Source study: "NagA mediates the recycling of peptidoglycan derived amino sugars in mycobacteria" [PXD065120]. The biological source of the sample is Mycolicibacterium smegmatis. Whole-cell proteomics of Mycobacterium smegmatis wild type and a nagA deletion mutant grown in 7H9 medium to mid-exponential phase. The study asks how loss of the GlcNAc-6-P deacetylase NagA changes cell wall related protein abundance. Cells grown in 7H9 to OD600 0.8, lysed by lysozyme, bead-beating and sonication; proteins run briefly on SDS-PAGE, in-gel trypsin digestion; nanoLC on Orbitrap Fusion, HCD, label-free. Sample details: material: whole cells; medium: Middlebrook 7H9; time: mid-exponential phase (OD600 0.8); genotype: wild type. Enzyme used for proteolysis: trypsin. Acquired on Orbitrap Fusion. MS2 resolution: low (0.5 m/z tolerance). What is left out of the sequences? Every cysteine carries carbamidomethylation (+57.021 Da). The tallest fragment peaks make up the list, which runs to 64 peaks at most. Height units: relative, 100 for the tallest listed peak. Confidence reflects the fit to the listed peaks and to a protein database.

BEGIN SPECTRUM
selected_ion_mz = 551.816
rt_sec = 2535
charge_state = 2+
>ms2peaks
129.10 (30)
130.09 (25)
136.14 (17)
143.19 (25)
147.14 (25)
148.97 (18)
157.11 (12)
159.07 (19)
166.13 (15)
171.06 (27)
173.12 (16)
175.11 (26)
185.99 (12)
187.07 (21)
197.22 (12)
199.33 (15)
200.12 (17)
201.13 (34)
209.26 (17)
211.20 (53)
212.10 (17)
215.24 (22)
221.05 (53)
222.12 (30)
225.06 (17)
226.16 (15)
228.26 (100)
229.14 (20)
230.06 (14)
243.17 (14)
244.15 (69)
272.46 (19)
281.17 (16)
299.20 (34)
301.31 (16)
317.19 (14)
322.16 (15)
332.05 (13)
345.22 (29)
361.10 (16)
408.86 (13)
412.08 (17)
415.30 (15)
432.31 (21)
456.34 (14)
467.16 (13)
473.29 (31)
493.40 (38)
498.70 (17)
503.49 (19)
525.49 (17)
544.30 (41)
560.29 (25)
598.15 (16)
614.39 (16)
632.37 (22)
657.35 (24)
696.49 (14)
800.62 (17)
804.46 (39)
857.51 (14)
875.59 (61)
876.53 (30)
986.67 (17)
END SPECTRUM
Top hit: VQAFLAGATPK (99%)
Calculated mass: 1101.6182 Da | Cleavages seen: 8 of 10 | From protein: Leucine--tRNA ligase (leuS, A0R7H5) | Position in protein: 929-939 | Taxon: Mycolicibacterium smegmatis | Measured neutral mass: 1101.617 Da | Order not shown by the fragments: V1-Q2, G7-A8
Assigned peaks: 228.26 = b2, 244.15 = y2, 875.59 = y9, 211.20 = b2-NH3, 544.30 = y6, 804.46 = y8, 299.20 = b3, 473.29 = y5, 876.53 = y9 isotope, 129.10 = y1-H2O, 345.22 = y3, 147.14 = y1, 657.35 = y7, 200.12 = a2, 281.17 = b3-H2O, 857.51 = y9-H2O